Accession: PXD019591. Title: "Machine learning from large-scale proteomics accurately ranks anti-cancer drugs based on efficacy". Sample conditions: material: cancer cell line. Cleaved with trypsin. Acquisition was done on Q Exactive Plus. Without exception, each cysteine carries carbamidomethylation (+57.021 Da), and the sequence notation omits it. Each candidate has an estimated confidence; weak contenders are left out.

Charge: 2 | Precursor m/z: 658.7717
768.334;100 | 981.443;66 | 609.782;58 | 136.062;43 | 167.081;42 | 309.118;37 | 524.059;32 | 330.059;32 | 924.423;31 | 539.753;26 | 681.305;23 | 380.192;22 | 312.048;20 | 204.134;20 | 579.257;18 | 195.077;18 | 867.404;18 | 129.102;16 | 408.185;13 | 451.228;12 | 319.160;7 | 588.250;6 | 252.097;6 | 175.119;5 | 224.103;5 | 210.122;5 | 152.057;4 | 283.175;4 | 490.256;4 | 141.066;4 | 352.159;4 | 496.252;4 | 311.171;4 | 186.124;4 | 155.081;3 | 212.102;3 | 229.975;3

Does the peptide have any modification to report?
Yes, namely phosphorylation on S2.

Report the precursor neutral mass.
Take the m/z, subtract 1.00728, multiply what remains by 2, and you get 1315.529 Da.

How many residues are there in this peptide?
The peptide has 14 residues.

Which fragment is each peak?
129.102 y1-H2O; 141.066 b2-H3PO4; 155.081 int(PG); 186.124 y2-H2O; 204.134 y2; 212.102 int(PGG); 311.171 int(PGGV); 319.160 y3; 352.159 b5-H3PO4; 451.228 b6-H3PO4; 539.753 y12 2+; 609.782 prec-H3PO4 2+; 681.305 y7; 768.334 y8; 867.404 y9; 924.423 y10; 981.443 y11

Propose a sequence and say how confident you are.
AS(+79.97)PGGVSTSSSDGK
Estimated confidence: firm

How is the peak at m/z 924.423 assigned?
m/z 924.423 is identified as y10, representing the last 10 residues (GVSTSSSDGK), charge 1+.

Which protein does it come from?
Atrophin-1 (ATN1, P54259), residues 33 to 46.

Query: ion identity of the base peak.
The ion at m/z 768.334 is y8, corresponding to the last 8 residues (STSSSDGK), charge 1+.